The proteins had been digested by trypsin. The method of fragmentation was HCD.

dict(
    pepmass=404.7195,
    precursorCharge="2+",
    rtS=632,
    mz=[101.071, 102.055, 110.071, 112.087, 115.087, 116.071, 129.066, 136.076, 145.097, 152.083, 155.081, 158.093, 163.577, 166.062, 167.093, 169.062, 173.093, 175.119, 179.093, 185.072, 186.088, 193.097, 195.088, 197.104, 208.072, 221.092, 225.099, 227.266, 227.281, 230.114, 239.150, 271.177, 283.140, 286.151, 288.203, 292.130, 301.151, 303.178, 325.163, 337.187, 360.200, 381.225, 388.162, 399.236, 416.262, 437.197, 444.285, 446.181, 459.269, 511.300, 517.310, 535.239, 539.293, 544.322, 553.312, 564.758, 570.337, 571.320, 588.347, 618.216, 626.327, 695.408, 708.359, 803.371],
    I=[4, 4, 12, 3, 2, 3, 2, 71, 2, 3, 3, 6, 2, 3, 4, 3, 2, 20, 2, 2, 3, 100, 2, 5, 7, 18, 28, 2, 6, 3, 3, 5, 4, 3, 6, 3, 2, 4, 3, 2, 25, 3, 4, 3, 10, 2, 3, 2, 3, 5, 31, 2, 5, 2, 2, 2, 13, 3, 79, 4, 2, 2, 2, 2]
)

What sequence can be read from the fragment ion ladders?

Charge 2+ and m/z 404.7195 put the neutral mass of the precursor at 807.424 Da.

y ions read from the C-terminal end; the starting point is water plus a proton (19.018):
y1 175.119: +156.101 = R
y2 288.203: +113.084 = L/I
y3 416.262: +128.059 = Q
y4 517.310: +101.048 = T
y5 588.347: +71.037 = A
Intact peptide (MH+) less the final y ion: 220.08 = a gap (could be G + Y, in either order)

b series, read from the N-terminus, beginning at a proton (1.007):
b2 221.092: +220.085 = a gap (could be G + Y, in either order)
b3 292.130: +71.038 = A

Putting the steps together: <gap 220.085>ATQLR. This is not a full sequence. Each L may be isoleucine.

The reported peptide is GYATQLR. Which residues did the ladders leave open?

GY accounts for the 220.085 gap (calc. 220.085).
Calculated mass 807.424 Da; observed 807.424 Da.

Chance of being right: 0.99
Assignments: 175.12 y1, 288.20 y2, 416.26 y3, 517.31 y4, 588.35 y5, 221.09 b2, 292.13 b3, 158.09 y1-NH3, 271.18 y2-NH3, 399.24 y3-NH3, 570.34 y5-H2O, 571.32 y5-NH3, 193.10 a2, 145.10 int AT-CO, 155.08 int AT-H2O, 173.09 int AT, 230.11 int TQ, 283.14 int ATQ-H2O, 301.15 int ATQ, 101.07 imm Q, 112.09 imm R-NH3, 136.08 imm Y